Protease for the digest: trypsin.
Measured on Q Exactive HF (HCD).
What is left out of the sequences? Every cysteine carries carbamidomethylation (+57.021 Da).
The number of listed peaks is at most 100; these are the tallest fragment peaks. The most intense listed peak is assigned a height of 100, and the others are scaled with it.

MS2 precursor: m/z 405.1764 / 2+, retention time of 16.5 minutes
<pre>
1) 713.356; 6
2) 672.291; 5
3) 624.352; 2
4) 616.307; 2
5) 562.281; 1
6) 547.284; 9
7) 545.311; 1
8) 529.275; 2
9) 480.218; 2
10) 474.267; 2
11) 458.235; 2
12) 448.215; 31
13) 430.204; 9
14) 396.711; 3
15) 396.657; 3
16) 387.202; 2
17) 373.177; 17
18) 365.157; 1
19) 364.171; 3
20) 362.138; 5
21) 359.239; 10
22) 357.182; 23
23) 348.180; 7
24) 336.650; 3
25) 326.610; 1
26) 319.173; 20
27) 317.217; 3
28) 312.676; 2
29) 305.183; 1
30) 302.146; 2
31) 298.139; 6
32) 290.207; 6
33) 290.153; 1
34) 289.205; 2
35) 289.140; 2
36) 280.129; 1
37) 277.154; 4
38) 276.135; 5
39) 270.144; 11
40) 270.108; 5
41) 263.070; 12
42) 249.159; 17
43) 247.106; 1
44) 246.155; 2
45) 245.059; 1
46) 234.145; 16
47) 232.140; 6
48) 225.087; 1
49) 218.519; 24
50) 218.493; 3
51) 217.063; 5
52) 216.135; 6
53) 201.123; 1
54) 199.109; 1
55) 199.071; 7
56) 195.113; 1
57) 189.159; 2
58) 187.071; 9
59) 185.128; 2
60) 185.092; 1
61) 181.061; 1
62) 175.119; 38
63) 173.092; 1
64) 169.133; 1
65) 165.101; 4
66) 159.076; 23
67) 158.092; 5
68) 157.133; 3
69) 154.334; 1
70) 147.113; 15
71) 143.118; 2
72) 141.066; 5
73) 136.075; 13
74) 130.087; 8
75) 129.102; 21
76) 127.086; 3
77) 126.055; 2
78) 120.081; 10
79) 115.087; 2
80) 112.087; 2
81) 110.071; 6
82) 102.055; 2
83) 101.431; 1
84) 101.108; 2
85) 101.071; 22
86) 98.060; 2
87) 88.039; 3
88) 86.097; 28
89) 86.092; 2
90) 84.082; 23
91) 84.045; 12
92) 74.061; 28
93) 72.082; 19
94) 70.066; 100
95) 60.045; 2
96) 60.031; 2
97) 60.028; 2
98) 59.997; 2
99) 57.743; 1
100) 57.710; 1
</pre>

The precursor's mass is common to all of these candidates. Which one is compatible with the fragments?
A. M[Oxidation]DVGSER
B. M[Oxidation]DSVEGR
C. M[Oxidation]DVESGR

Chosen: C (M[Oxidation]DVESGR). Matching the b and y ions to the spectrum gives 5 for A, 4 for B and 7 for C.

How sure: high
Peaks accounted for: 175.12 [y1], 448.22 [y4], 319.17 [y3], 72.08 [Imm-V], 373.18 [precursor-64^2], 84.05 [Imm-E-18], 263.07 [b2], 547.28 [y5], 430.20 [y4-18], 199.07 [b2-64], 298.14 [b3-64], 232.14 [y2], 362.14 [b3], 158.09 [y1-17], 88.04 [Imm-D], 529.28 [y5-18], 112.09 [Imm-R-17], 302.15 [y3-17], 102.06 [Imm-E], 60.05 [Imm-S], 245.06 [b2-18]